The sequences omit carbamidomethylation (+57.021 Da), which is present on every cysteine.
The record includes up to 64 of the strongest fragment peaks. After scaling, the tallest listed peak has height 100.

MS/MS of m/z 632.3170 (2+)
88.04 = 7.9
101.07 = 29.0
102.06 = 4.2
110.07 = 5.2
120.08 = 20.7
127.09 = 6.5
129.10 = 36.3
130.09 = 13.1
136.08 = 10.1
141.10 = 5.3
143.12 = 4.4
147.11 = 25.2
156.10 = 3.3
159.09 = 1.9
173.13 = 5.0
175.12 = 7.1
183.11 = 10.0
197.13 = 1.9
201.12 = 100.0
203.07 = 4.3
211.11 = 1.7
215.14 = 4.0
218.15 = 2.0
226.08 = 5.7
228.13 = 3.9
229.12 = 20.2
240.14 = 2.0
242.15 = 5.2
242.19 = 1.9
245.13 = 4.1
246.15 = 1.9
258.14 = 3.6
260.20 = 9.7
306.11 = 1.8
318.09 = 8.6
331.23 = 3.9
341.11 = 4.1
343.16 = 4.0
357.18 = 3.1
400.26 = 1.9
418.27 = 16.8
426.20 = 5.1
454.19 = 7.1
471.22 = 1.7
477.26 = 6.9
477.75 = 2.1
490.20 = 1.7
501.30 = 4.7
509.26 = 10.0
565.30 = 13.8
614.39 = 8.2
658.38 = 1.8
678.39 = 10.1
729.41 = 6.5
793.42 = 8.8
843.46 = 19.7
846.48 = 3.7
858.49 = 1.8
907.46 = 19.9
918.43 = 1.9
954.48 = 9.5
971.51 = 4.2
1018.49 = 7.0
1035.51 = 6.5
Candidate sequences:
* DLQNDLM(+15.99)SALK, high, 99%
PTMs: oxidation on M7
Molecular formula: C52H90N14O20S
Monoisotopic mass: 1262.6177 Da
Matched intensity: 72%
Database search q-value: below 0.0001
Protein match: F-actin-capping protein subunit beta (DPMN_120165, A0A9D4GMS8)
Position in protein: 255-265
Taxon: Dreissena polymorpha
Neutral mass: 1262.619 Da
Stretches of unproven order: D1-L2
Annotated peaks:
a2 201.12
y1-H2O 129.10
immonium Q 101.07
y1 147.11
b2 229.12
y8 907.46
y8-CH4SO 843.46
y4 418.27
y5 565.30
y1-NH3 130.09
y6 678.39
y9-H2O(2+) 509.26
y2 260.20
y7 793.42
y6-CH4SO 614.39
a1 88.04
b4-NH3 454.19
y9-NH3 1018.49
y7-CH4SO 729.41
y9 1035.51
int LQ 242.15
y5-CH4SO 501.30
y9-CH4SO 971.51
int NDL 343.16
y3 331.23
b3 357.18
y2-H2O 242.19
y4-H2O 400.26
int M(+15.99)SA 306.11
b2-H2O 211.11
b4 471.22
int NDLM(+15.99) 490.20

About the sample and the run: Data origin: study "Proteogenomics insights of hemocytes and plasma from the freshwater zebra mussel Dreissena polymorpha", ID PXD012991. The analysed material came from Dreissena polymorpha. Digestion enzyme: trypsin. The experiment used Q Exactive as its mass spectrometer.